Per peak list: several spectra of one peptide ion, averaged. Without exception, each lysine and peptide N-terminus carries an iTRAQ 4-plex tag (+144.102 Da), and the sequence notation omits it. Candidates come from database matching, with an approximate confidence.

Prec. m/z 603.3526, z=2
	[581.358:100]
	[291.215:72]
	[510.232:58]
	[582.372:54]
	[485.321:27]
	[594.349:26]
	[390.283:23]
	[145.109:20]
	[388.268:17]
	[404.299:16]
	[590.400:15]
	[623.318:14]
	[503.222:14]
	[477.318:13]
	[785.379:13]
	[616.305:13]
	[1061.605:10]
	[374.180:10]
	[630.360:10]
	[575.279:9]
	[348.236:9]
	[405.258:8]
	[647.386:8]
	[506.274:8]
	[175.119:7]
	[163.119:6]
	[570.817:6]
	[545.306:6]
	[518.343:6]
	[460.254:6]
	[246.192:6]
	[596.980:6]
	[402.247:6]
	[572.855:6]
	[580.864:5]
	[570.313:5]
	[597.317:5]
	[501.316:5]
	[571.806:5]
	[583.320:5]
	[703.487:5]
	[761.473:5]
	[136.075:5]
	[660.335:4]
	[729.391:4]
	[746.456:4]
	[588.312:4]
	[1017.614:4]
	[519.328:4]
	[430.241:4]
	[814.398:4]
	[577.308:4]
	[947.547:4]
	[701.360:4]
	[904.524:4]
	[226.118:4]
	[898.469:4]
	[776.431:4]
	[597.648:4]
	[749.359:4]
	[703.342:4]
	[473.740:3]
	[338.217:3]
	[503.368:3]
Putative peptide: NDEIISVK
Confidence: 0.99
Close rivals: nothing close
Mods: only the fixed ones
Elemental formula: C47[13C]6H92N12[15N]2O17
Cleavages seen: 7 of 7
Fragment assignments:
	[581.358:100] (?)
	[291.215:72] (y1)
	[510.232:58] (?)
	[582.372:54] (?)
	[485.321:27] (?)
	[594.349:26] (precursor-H2O^2)
	[390.283:23] (y2)
	[145.109:20] (intact tag)
	[388.268:17] (?)
	[404.299:16] (?)
	[590.400:15] (y4)
	[623.318:14] (?)
	[503.222:14] (b3)
	[477.318:13] (y3)
	[785.379:13] (?)
	[616.305:13] (b4)
	[1061.605:10] (?)
	[374.180:10] (b2)
	[630.360:10] (?)
	[575.279:9] (?)
	[348.236:9] (?)
	[405.258:8] (?)
	[647.386:8] (?)
	[506.274:8] (?)
	[175.119:7] (?)
	[163.119:6] (?)
	[570.817:6] (?)
	[545.306:6] (?)
	[518.343:6] (?)
	[460.254:6] (?)
	[246.192:6] (?)
	[596.980:6] (?)
	[402.247:6] (?)
	[572.855:6] (?)
	[580.864:5] (?)
	[570.313:5] (?)
	[597.317:5] (?)
	[501.316:5] (?)
	[571.806:5] (?)
	[583.320:5] (?)
	[703.487:5] (y5)
	[761.473:5] (?)
	[136.075:5] (?)
	[660.335:4] (?)
	[729.391:4] (b5)
	[746.456:4] (?)
	[588.312:4] (a4)
	[1017.614:4] (?)
	[519.328:4] (?)
	[430.241:4] (?)
	[814.398:4] (?)
	[577.308:4] (?)
	[947.547:4] (y7)
	[701.360:4] (?)
	[904.524:4] (?)
	[226.118:4] (?)
	[898.469:4] (b7-NH3)
	[776.431:4] (?)
	[597.648:4] (?)
	[749.359:4] (?)
	[703.342:4] (?)
	[473.740:3] (?)
	[338.217:3] (?)
	[503.368:3] (?)

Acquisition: Derived from Plasmodium falciparum. Fragment ions were generated by HCD.